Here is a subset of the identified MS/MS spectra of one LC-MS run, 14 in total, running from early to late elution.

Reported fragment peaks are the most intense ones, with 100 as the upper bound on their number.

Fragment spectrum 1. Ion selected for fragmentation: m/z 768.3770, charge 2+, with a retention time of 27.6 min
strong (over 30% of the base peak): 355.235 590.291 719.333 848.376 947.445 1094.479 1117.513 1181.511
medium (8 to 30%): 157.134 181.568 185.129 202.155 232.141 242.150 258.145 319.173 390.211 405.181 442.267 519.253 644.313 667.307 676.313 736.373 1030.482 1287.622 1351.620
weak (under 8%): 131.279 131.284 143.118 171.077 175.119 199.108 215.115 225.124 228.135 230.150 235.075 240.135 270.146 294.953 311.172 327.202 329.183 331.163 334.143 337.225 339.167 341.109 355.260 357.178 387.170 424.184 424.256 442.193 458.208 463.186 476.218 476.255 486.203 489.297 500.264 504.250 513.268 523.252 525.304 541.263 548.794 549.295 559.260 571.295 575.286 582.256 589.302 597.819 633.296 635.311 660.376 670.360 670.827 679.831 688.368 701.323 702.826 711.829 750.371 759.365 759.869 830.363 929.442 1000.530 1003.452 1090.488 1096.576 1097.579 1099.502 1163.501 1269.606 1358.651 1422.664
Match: IAK(+42.01)SM(+15.99)VEEAEASGR
Confidence: high
Competing matches: -
Molecular formula: C62H106N18O25S
Mass error: +6.3 ppm
Protein match: Cystathionine beta-synthase (CYS4, P32582)
Protein's organism: Saccharomyces cerevisiae
Neutral mass: 1534.739 Da
Ion assignments: y11 1181.51, y8 848.38, y11-CH4SO 1117.51, y9 947.45, b3 355.24, y7 719.33, y10 1094.48, y6 590.29, y4 390.21, y10-CH4SO 1030.48, y12^2+ 676.31, y5 519.25, int AK(+42.01) 242.15, y3 319.17, y12-CH4SO^2+ 644.31, y12-CH4SO 1287.62, y12 1351.62, y2 232.14, int K(+42.01)SM(+15.99) 405.18, int K(+42.01)S 258.15, b2 185.13, precursor-CH4SO^2+ 736.37, a2 157.13, b4 442.27, y12-H2O^2+ 667.31, y11-H2O 1163.50, b6 688.37, int AK(+42.01)S 329.18, y8-H2O 830.36, y1 175.12, int SM(+15.99) 235.08, int K(+42.01)SM(+15.99)-H2O 387.17, y13-H2O^2+ 702.83, b5 589.30, y13-CH4SO 1358.65, int K(+42.01)S-CO 230.15, y13-CH4SO^2+ 679.83, int SM(+15.99)V 334.14, b4-H2O 424.26, int K(+42.01)SM(+15.99)V 504.25, precursor-H2O^2+ 13C 759.87, y7-H2O 701.32, b5-H2O 571.30, y13 1422.66, b3-H2O 337.23, int AK(+42.01)S-H2O 311.17, int AK(+42.01)SM(+15.99) 476.22, y13^2+ 711.83, int K(+42.01)S-H2O 240.14, int SM(+15.99)VE 463.19, Imm-K(ac) 143.12, precursor-H2O^2+ 759.37, b5-CH4SO 525.30, y11-H2O^2+ 582.26, a6 660.38, y2-NH3 215.12, b6-H2O 670.36

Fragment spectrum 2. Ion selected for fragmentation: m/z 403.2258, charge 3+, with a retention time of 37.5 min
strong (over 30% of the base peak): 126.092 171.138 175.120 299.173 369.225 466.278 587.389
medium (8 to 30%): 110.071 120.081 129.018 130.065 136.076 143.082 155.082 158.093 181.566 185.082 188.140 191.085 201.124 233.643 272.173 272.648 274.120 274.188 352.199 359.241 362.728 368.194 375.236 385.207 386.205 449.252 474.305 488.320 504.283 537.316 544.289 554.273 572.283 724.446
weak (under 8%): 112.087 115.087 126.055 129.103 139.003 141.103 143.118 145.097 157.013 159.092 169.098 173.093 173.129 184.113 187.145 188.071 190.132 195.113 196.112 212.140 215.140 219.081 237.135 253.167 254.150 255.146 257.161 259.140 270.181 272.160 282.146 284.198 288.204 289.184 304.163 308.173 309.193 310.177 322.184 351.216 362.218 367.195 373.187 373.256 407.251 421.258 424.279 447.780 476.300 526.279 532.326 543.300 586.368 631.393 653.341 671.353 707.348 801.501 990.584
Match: K(+42.01)QSWVAPPPR
Confidence: high
Competing matches: -
Molecular formula: C56H86N16O14
Mass error: +3.8 ppm
Protein match: Dihydroxy-acid dehydratase, mitochondrial (ILV3, P39522)
Protein's organism: Saccharomyces cerevisiae
Neutral mass: 1206.656 Da
Ion assignments: y4 466.28, y1 175.12, Imm-K(ac)-NH3 126.09, y3 369.23, b2 299.17, b3 386.21, y5 537.32, y4^2+ 233.64, y3-NH3 352.20, b4-H2O 554.27, y2 272.17, b3-H2O 368.19, y1-NH3 158.09, b4 572.28, a4 544.29, y4-NH3 449.25, b2-NH3 282.15, a1 143.12, Imm-W 159.09, y3-H2O 351.22, y2-NH3 255.15, Imm-R-NH3 112.09, b5-H2O 653.34, b5 671.35, int SWV 373.19

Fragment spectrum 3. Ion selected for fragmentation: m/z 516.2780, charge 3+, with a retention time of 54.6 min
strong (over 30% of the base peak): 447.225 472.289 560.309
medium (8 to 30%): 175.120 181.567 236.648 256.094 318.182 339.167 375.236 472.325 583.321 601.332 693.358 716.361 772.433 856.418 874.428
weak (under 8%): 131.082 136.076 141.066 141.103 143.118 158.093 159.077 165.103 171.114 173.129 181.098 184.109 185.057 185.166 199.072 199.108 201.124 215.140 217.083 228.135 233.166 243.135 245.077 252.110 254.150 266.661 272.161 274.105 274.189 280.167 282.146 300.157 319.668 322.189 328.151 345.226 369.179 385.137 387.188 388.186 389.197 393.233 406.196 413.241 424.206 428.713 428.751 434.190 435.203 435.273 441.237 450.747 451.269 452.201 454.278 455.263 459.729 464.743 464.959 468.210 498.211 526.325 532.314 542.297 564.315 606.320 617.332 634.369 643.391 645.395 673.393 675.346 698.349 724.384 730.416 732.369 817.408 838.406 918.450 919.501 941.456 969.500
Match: FK(+42.01)EILGTDEPTVR
Confidence: fairly high
Competing matches: -
Molecular formula: C69H111N17O23
Mass error: +5.4 ppm
Protein match: Phosphoglucomutase 1 (PGM1, P33401)
Protein's organism: Saccharomyces cerevisiae
Neutral mass: 1545.812 Da
Ion assignments: y4 472.29, b3 447.23, b4 560.31, y6 716.36, y4^2+ 236.65, y5 601.33, b2 318.18, y1 175.12, y3 375.24, y8 874.43, y8-H2O 856.42, y5-H2O 583.32, int GTD-H2O 256.09, int TD 217.08, int DE 245.08, int K(+42.01)E 300.16, a4 532.31, int K(+42.01)EI 413.24, b5 673.39, y4-H2O 454.28, y4-NH3 455.26, y2 274.19, int EI-CO 215.14, y9-H2O 969.50, int GT-H2O 141.07, y8-H2O^2+ 428.71, b6 730.42, y7 817.41, int EI 243.14, int PT 199.11, int TV-CO 173.13, int K(+42.01)E-H2O 282.15, y6-H2O 698.35, b8-H2O^2+ 464.74, y4-NH3^2+ 228.14, int K(+42.01)EIL 526.33, int EPT 328.15, y1-NH3 158.09, int TD-H2O 199.07, int LG 171.11, b4-H2O 542.30, int LGT 272.16, int PT-H2O 181.10, int LGT-H2O 254.15, Imm-K(ac) 143.12, a5 645.40, int GT 159.08, int GTD 274.11, int LGTD 387.19, int GT-CO 131.08, y11-H2O^2+ 606.32, int TV 201.12

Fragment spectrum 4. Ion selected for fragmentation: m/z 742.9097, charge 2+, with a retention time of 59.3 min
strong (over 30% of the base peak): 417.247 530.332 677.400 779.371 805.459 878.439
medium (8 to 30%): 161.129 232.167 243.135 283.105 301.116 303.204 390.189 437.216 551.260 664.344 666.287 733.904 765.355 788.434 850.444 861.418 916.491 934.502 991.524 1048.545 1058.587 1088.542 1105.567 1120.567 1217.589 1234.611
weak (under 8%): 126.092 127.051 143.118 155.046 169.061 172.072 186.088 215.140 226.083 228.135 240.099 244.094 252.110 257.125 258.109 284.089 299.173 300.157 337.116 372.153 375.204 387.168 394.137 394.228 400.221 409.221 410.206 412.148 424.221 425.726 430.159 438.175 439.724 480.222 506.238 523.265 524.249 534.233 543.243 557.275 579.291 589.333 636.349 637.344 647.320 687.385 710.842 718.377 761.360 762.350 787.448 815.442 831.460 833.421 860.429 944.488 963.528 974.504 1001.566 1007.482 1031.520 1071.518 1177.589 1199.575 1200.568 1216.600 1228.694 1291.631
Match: QGAK(+42.01)GGLLESVVER
Confidence: fairly high
Competing matches: -
Molecular formula: C63H109N19O22
Mass error: +3.6 ppm
Protein match: Vacuolar aminopeptidase 1 (APE1, P14904)
Protein's organism: Saccharomyces cerevisiae
Neutral mass: 1483.805 Da
Ion assignments: precursor-H2O^2+ 733.90, y10 1058.59, b7-H2O 636.35, b4-H2O 409.22, y7 831.46, b3-NH3 240.10, y6 718.38, y9 1001.57, b6-NH3 524.25, Imm-K(ac) 143.12, b3 257.13, Imm-K(ac)-NH3 126.09, b2-NH3 169.06, b6-H2O 523.27, y5 589.33, b2 186.09, y11 1228.69, b4-NH3 410.21

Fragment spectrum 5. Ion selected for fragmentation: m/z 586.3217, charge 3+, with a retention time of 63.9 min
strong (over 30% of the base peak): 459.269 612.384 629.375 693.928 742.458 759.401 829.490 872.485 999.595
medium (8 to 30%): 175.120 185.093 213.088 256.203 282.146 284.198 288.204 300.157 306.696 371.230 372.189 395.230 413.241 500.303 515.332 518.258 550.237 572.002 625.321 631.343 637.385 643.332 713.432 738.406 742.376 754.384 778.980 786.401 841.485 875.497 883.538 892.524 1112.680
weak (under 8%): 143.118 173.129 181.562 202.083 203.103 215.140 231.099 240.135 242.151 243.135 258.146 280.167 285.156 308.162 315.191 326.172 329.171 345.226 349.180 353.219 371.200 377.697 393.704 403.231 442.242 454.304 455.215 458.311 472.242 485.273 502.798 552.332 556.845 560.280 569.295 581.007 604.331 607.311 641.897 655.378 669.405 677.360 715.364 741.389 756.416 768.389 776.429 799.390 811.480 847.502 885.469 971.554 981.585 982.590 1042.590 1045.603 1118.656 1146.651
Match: K(+42.01)ISESQAVIQLDDLR
Confidence: high
Competing matches: -
Molecular formula: C75H129N21O27
Mass error: +3.7 ppm
Protein match: ATP-dependent RNA helicase DOB1 (MTR4, P47047)
Protein's organism: Saccharomyces cerevisiae
Neutral mass: 1755.943 Da
Ion assignments: y7 872.49, y6 759.40, y2 288.20, y5 631.34, b7 786.40, a2 256.20, b2 284.20, y1 175.12, y6-NH3 742.38, b3 371.23, y4 518.26, b6 715.36, y8 971.55, b3-H2O 353.22, y6-H2O 741.39, int VIQL 454.30, b6-H2O^2+ 349.18, y3 403.23, b7^2+ 393.70, b8 885.47, b7-H2O 768.39, b5-H2O 569.30, y9 1042.59, a1 143.12, y6-H2O^2+ 371.20

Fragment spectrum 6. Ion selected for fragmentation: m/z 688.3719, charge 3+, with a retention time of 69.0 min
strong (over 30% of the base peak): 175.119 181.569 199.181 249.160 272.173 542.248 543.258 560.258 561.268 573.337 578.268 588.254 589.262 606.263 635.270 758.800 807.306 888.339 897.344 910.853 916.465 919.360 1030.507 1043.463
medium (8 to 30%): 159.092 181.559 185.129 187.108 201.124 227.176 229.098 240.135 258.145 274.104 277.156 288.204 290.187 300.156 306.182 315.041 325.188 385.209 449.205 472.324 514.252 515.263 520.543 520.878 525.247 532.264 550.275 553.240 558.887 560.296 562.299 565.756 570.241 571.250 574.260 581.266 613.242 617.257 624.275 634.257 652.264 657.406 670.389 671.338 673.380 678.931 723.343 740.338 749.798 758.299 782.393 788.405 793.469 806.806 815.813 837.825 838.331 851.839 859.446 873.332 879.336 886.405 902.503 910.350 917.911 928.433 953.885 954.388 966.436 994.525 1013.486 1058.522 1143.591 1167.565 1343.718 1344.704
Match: LYSK(+42.01)SVSILNGADITFHR
Confidence: high
Competing matches: -
Molecular formula: C93H147N25O28
Mass error: +4.4 ppm
Protein match: ATP phosphoribosyltransferase (HIS1, P00498)
Protein's organism: Saccharomyces cerevisiae
Neutral mass: 2062.094 Da
Ion assignments: y1 175.12, y9 1030.51, a2 249.16, y8 916.47, y6 788.41, y10 1143.59, b2 277.16, y5 673.38, y4 560.30, y12 1343.72, y7 859.45, y9-NH3 1013.49, b8-H2O 902.50

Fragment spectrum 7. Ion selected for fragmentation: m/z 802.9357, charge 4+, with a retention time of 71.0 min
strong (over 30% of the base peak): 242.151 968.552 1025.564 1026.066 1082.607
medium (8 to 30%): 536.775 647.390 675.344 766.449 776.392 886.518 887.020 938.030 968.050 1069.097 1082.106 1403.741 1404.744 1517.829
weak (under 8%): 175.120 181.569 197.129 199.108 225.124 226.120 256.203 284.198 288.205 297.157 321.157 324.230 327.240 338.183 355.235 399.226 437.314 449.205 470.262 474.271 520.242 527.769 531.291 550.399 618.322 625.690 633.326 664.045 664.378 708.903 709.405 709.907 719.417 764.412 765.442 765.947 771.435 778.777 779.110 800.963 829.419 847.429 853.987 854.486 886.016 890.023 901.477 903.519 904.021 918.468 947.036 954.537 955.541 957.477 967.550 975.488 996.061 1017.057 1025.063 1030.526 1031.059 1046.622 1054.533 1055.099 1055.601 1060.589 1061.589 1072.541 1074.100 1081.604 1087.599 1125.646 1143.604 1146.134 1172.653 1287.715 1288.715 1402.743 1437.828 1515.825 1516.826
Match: IPLLIK(+42.01)VETHNHPTAVSPFPGAATGSGGEIR
Confidence: high
Competing matches: -
Molecular formula: C144H230N40O43
Mass error: +3.0 ppm
Protein match: Phosphoribosylformylglycinamidine synthase (ADE6, P38972)
Protein's organism: Saccharomyces cerevisiae
Neutral mass: 3207.714 Da
Ion assignments: b19^2+ 1069.10, y7 675.34, y8 776.39, b17-H2O^2+ 938.03, y12^2+ 536.78, b17^2+ 947.04, y9 847.43, b16^2+ 13C 904.02, y12 1072.54, y11 975.49, b16^2+ 903.52, y1 175.12, y6 618.32, y12-H2O^2+ 527.77, b15^2+ 13C 854.49, y5 531.29, y2 288.21, b4 437.31, b18^3+ 13C 664.38, b12 1437.83, y10 918.47, y12-H2O 1054.53, b22-H2O^2+ 1172.65, b15^2+ 853.99, b3 324.23, y9-H2O 829.42, b18^3+ 664.05, y4 474.27, y11-H2O 957.48, b19-NH3^2+ 1060.59, b21^2+ 1146.13, b12^2+ 719.42, b5 550.40

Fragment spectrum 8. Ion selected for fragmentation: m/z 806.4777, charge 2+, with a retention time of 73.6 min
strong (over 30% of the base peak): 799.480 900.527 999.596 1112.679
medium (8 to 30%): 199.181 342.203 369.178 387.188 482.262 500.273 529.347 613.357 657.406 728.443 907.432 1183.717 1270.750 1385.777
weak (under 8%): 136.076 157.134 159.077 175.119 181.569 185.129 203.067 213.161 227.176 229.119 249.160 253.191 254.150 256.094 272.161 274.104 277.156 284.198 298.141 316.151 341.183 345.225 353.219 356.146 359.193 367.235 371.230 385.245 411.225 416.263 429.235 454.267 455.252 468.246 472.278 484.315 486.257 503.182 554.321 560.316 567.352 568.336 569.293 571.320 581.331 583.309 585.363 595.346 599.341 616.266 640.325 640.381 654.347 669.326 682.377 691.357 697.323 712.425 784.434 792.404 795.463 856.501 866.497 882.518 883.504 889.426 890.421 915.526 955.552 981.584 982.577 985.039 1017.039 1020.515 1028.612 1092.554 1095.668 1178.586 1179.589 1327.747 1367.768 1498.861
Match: ILDSALVTAAQLAK(+42.01)R
Confidence: high
Competing matches: -
Molecular formula: C71H126N20O22
Mass error: +3.3 ppm
Protein match: Heat shock protein 104 (HSP104, P31539)
Protein's organism: Saccharomyces cerevisiae
Neutral mass: 1610.941 Da
Ion assignments: y8 900.53, y9 999.60, y10 1112.68, y7 799.48, y6 728.44, b5 500.27, y13 1385.78, int LDSA 387.19, a2 199.18, y11 1183.72, y5 657.41, y12 1270.75, b3 342.20, b5-H2O 482.26, b6 613.36, y4 529.35, b2 227.18, a5 472.28, y3 416.26, int SAL 272.16, y1 175.12, int DSA-H2O 256.09, int DSA 274.10, y2 345.23, int ALVT 385.25, a6 585.36, b4 429.24, int SALV 371.23, b7 712.43, int SAL-H2O 254.15, int LDS 316.15, b6-H2O 595.35, int LDS-H2O 298.14, y8-NH3 883.50, y9-NH3 982.58, int LD 229.12, y9-H2O 981.58, y14 1498.86, b4-H2O 411.23, int ALV 284.20, b8-H2O 795.46, y5-NH3 640.38, y13-H2O 1367.77, y8-H2O 882.52, int DS 203.07, b10 955.55, int SA 159.08, int AL-CO 157.13, int AL 185.13, int LV 213.16, b9-H2O 866.50

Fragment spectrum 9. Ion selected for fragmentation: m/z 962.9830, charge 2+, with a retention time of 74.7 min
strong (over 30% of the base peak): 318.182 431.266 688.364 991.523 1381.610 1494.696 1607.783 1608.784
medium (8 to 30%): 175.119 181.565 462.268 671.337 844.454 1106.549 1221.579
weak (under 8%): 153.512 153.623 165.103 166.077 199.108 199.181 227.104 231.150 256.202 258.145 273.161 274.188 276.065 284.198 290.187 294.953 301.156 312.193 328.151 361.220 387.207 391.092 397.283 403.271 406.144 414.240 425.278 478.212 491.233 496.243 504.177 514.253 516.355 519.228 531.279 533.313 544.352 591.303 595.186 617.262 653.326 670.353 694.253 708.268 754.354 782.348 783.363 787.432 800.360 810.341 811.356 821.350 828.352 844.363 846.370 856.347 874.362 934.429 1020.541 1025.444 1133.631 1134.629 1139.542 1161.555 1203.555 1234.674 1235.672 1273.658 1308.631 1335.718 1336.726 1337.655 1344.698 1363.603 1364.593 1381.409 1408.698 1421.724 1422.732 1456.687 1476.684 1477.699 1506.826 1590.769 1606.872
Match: FK(+42.01)LIC(+57.02)DDFGVPETSVR
Confidence: high
Competing matches: -
Molecular formula: C86H133N21O27S
Mass error: +5.9 ppm
Protein match: Retrograde regulation protein 2 (RTG2, P32608)
Protein's organism: Saccharomyces cerevisiae
Neutral mass: 1923.951 Da
Ion assignments: y6 688.36, b2 318.18, y12 1381.61, b3 431.27, y13 1494.70, y14 13C 1608.78, y14 1607.78, y9 991.52, y11 1221.58, y8 844.45, y10 1106.55, y4 462.27, y1 175.12, y6-NH3 671.34, y7 787.43, b2-NH3 301.16, b4 544.35, int C(+57.02)DD 391.09, int K(+42.01)L 284.20, y3 361.22, y12-NH3 1364.59, int K(+42.01)L-CO 256.20, a2 290.19, int K(+42.01)LI 397.28, a3 403.27, int PE-CO 199.11, y12-H2O 1363.60, a4 516.36, y2 274.19, int PET 328.15, y13-H2O 13C 1477.70, int LIC(+57.02) 387.21, int PETSV 514.25, b7 934.43, y13-H2O 1476.68, int IC(+57.02)DD 504.18, y6-H2O 670.35, int PE 227.10, int C(+57.02)D 276.07, b3-NH3 414.24

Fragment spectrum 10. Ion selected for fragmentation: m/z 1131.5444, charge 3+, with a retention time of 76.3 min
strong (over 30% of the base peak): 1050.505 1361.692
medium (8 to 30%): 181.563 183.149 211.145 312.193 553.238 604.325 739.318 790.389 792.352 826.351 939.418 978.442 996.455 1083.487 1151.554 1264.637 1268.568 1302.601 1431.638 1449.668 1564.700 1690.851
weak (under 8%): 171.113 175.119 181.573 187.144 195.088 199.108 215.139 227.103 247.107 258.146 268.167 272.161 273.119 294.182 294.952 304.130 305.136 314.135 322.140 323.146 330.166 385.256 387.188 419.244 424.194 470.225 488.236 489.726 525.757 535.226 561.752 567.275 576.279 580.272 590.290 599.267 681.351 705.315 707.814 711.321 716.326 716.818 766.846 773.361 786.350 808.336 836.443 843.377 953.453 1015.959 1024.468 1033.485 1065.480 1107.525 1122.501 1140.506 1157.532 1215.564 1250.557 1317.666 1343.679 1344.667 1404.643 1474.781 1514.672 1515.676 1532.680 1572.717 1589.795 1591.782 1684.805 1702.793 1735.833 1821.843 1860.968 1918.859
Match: HGQTEWSK(+42.01)SGQYTGLTDLPLTPYGEGQMLR
Confidence: fairly high
Competing matches: -
Molecular formula: C149H226N40O49S
Mass error: -0.9 ppm
Protein match: Sedoheptulose 1,7-bisphosphatase (SHB17, P36136)
Protein's organism: Saccharomyces cerevisiae
Neutral mass: 3391.611 Da
Ion assignments: y12 1361.69, y9 1050.51, b11 1268.57, y10 1151.55, b8 996.46, b6 739.32, y7 790.39, y5 604.33, int PLT 312.19, b12 1431.64, b7 826.35, b9 1083.49, y15 1690.85, b5 553.24, int LP-CO 183.15, int LP 211.15, b8-H2O 978.44, y11 1264.64, y1 175.12, y13 1474.78, b17 1918.86, y14 1589.80, b13 1532.68, y8 953.45, y9^2+ 525.76, b9-H2O 1065.48, y9-NH3 1033.49, b10 1140.51, int TGL 272.16, b10-H2O 1122.50, int LT 215.14, y10^2+ 576.28, b15 1702.79, b15-NH3^2+ 843.38, a6 711.32, b12^2+ 716.33, b14-H2O^2+ 786.35, y7-NH3^2+ 387.19, y17 1860.97, b11-H2O 1250.56, y10-H2O^2+ 567.28, y12-NH3 1344.67, b3-H2O 305.14, int SK(+42.01) 258.15, int PLT-H2O 294.18, int LT-CO 187.14, int YTG-H2O 304.13, b8-H2O^2+ 489.73, y12^2+ 681.35, y12-H2O 1343.68, b4 424.19, int SGQ 273.12, b7-H2O 808.34, int LTD 330.17, b5-H2O 535.23, b3 323.15, int TP 199.11, y3 419.24, b13^2+ 766.85, b10-H2O^2+ 561.75, int GL 171.11, b2 195.09, int YTG 322.14, y7-NH3 773.36, b13-H2O 13C 1515.68, b13-H2O 1514.67

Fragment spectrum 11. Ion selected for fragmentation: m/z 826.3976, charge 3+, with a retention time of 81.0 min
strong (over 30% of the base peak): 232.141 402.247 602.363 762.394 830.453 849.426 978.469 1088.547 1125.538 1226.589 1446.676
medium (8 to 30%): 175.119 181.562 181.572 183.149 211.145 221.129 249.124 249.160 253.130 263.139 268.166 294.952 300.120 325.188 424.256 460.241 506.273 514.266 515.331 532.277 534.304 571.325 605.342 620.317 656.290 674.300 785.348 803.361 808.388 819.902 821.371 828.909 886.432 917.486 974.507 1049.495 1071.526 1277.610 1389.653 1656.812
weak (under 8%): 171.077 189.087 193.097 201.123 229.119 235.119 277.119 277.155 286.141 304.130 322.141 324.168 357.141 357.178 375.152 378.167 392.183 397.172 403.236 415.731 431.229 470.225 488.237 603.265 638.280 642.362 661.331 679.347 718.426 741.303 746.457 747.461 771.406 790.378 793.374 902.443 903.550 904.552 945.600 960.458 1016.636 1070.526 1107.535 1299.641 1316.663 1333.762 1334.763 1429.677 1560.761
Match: STEGLDAFPIGYTFESC(+57.02)SIK(+42.01)GR
Confidence: high
Competing matches: -
Molecular formula: C109H165N27O37S
Mass error: +5.2 ppm
Protein match: rRNA biogenesis protein RRP5 (RRP5, Q05022)
Protein's organism: Saccharomyces cerevisiae
Neutral mass: 2476.171 Da
Ion assignments: y7 849.43, y8 978.47, y9 1125.54, y10 1226.59, y5 602.36, y2 232.14, y3 402.25, y12 1446.68, y6 762.39, int PI-CO 183.15, y14^2+ 828.91, int PIG 268.17, y4 515.33, b8 821.37, int PI 211.15, int TF 249.12, int TF-CO 221.13, y1 175.12, b7 674.30, y19-H2O^2+ 1071.53, y14 1656.81, y11 1389.65, b3-H2O 300.12, int PIGYT 532.28, b7-H2O 656.29, y14-H2O^2+ 819.90, b8-H2O 803.36, a5 460.24, int FE 277.12, b2-H2O 171.08, b4 375.15, y8-H2O 960.46, int PIGY 431.23, y15^2+ 902.44, a8 793.37, int TFE 378.17, b2 189.09, int GLDA 357.18, int GLD 286.14, int LD 229.12, int GYT 322.14, b4-H2O 357.14, int SI 201.12, int GYT-H2O 304.13, b5 488.24, int PIGYTF 679.35, b5-H2O 470.23, y9-H2O 1107.54, b11-H2O 1070.53, b6 603.27

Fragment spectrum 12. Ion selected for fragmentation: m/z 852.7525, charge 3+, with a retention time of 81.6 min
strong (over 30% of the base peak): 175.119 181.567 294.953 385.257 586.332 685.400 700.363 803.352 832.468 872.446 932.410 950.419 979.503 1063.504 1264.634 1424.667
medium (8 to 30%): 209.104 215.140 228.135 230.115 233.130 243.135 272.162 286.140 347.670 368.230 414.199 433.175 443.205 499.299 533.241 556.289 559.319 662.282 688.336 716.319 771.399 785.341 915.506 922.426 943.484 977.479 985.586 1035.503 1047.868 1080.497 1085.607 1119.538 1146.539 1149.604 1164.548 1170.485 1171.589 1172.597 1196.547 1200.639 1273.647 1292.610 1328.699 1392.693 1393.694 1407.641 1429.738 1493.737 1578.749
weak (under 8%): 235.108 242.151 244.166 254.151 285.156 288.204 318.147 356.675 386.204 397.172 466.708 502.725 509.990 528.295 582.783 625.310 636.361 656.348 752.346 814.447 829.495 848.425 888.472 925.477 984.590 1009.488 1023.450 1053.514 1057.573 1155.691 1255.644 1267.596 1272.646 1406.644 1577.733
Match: HASFLC(+57.02)SFITQDK(+42.01)M(+15.99)FVSNPIR
Confidence: high
Competing matches: -
Molecular formula: C114H174N30O33S2
Mass error: +2.2 ppm
Protein match: Fatty acid synthase subunit beta (FAS1, P07149)
Protein's organism: Saccharomyces cerevisiae
Neutral mass: 2555.236 Da
Ion assignments: y5 586.33, y7 832.47, b8 950.42, y3 385.26, b9 1063.50, y6 685.40, y1 175.12, y10 1264.63, b7 803.35, y8 979.50, b8-H2O 932.41, y4 499.30, y8-CH4SO 915.51, y12-CH4SO 1429.74, y10-CH4SO 1200.64, b7-H2O 785.34, y12 1493.74, b6 716.32, b12 1407.64, b5 556.29, b2 209.10, y9-CH4SO 1085.61, y9 1149.60, b10-H2O 1146.54, y11-CH4SO 1328.70, y11 13C 1393.69, y11 1392.69, a8 922.43, a9 1035.50, y11-NH3^2+ 688.34, int DK(+42.01) 286.14, b4 443.21, int IT 215.14, b10 1164.55, y3-NH3 368.23, b11 1292.61, int QDK(+42.01) 414.20, b13 13C 1578.75, int TQ 230.12, int DK(+42.01)M(+15.99) 433.18, a5 528.30, b8-H2O^2+ 466.71, y2 288.20, y5-NH3^2+ 285.16, b13 1577.73, int SF 235.11, int K(+42.01)M(+15.99) 318.15, b10^2+ 582.78

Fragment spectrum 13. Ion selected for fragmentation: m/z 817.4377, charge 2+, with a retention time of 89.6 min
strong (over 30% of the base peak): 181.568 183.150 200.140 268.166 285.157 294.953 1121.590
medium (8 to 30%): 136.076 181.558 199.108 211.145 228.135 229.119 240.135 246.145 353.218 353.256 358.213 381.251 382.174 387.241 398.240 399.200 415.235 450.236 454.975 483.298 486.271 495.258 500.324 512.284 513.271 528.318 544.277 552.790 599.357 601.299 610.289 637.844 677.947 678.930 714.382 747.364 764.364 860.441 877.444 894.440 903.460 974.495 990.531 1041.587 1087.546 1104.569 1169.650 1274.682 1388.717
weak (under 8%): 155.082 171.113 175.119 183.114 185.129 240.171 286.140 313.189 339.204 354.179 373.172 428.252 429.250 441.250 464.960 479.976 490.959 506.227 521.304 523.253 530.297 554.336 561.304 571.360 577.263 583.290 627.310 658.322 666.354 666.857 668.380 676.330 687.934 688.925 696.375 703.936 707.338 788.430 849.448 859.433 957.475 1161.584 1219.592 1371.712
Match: IGPLFADYLNK(+42.01)NLN
Confidence: high
Competing matches: -
Molecular formula: C76H116N18O22
Mass error: +5.9 ppm
Protein match: Protein KTI12 (KTI12, P34253)
Protein's organism: Saccharomyces cerevisiae
Neutral mass: 1632.861 Da
Ion assignments: b3 268.17, b8 877.44, y2 246.15, int NK(+42.01)N 399.20, a4 353.26, b9 990.53, y2-H2O 228.14, int PLFAD 544.28, a5 500.32, y4-H2O 512.28, b6 599.36, b5 528.32, b7 714.38, int LNK(+42.01) 398.24, b10 1104.57, int GPLF 415.24, b12 1388.72, b11^2+ 637.84, b4 381.25, y4-NH3 513.27, y2-NH3 229.12, Imm-Y 136.08, b11 1274.68, int PLF 358.21, y7-NH3 903.46, b10-NH3 1087.55, a3 240.17, b2 171.11, a6 571.36, y10^2+ 627.31, y4 530.30, b7-H2O 696.38, int PLFADY 707.34, int YLNK(+42.01) 561.30, b8-H2O 859.43, a8 849.45, int PLFA 429.25, int DYLN 506.23

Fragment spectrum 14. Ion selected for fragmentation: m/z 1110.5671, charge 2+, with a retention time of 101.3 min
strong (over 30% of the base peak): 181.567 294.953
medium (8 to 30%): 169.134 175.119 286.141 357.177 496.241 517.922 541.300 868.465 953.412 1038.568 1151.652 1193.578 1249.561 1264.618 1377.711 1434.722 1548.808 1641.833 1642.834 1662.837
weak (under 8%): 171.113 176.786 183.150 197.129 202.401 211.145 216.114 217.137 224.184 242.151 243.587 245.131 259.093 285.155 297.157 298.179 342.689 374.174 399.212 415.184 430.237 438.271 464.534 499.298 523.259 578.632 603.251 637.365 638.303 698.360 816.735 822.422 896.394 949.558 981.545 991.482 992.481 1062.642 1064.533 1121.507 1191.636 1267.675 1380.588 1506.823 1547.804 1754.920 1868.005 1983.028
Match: LMEALDLGIAEIEGLEAYNR
Confidence: high
Competing matches: -
Molecular formula: C97H158N24O33S
Mass error: +2.4 ppm
Protein match: U3 small nucleolar RNA-associated protein 12 (DIP2, Q12220)
Protein's organism: Saccharomyces cerevisiae
Neutral mass: 2219.120 Da
Ion assignments: y11 1264.62, y13 1434.72, y15 1662.84, y12 1377.71, y1 175.12, y10 1193.58, y14 13C 1548.81, y9 1064.53, y7 822.42, a2 217.14, y14 1547.80, y4 523.26, b3 374.17, b2 245.13

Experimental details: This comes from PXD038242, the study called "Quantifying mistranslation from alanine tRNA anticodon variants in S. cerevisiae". Material from Saccharomyces cerevisiae was analysed. The study measures how much alanine is wrongly incorporated into yeast proteins when cells express one of 57 alanine tRNAs with altered anticodons. Each strain carries a single-copy plasmid with one tRNA variant under doxycycline induction, and the proteome is analysed by LC-MS/MS to detect substitutions of the codon-specified amino acid by alanine. Experimental condition: material: cells; medium: medium lacking leucine and uracil. The proteins underwent trypsin digestion. For these measurements the instrument was Orbitrap Eclipse and fragmentation was done by HCD.